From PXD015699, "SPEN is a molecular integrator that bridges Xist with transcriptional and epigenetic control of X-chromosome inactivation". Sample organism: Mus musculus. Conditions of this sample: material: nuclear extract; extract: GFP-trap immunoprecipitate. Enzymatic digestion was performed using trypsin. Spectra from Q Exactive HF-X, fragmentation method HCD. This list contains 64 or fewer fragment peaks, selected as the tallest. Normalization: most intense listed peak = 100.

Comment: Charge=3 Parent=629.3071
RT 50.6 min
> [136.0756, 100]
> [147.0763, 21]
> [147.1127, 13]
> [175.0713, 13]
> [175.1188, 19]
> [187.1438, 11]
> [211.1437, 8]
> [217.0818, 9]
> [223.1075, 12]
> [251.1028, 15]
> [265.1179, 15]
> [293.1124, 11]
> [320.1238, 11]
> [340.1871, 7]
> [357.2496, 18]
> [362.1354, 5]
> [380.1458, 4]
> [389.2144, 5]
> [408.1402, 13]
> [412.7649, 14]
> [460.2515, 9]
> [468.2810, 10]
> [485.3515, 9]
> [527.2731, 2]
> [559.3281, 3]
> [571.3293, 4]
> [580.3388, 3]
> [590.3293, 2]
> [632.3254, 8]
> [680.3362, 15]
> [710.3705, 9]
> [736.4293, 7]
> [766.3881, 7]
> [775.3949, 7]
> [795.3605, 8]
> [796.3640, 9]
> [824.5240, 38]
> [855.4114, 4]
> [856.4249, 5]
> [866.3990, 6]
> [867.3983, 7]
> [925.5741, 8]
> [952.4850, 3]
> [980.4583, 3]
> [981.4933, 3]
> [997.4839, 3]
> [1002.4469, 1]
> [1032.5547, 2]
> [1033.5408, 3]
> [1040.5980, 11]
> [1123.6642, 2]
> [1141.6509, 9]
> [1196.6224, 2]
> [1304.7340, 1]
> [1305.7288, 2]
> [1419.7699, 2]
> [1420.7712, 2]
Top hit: SSYEDYTDTPLEKPLK (99%)
Explained intensity: 70% | Protein match: Bromodomain-containing protein 9 (Brd9, Q3UQU0) | Location: 14-29 | Species: Mus musculus | Order taken from the database: Y3-E4, D5-Y6, P10-K13, P14-L15
Assigned peaks:
mz,ion
136.08,imm(Y)
147.08,a2
147.11,y1
175.07,b2
211.14,int. PL
217.08,int. TD
223.11,int. SY-CO
251.10,int. SY
265.12,int. YT
293.11,int. YE
320.12,b3-H2O
340.19,int. PLE
357.25,y3
362.14,int. SYE-H2O
380.15,int. SYE
408.14,int. YED
412.76,y7(2+)
468.28,int. PLEK
571.33,y10(2+)
710.37,y12(2+)
766.39,y13-NH3(2+)
824.52,y7
856.42,y14(2+)
925.57,y8
1040.60,y9
1141.65,y10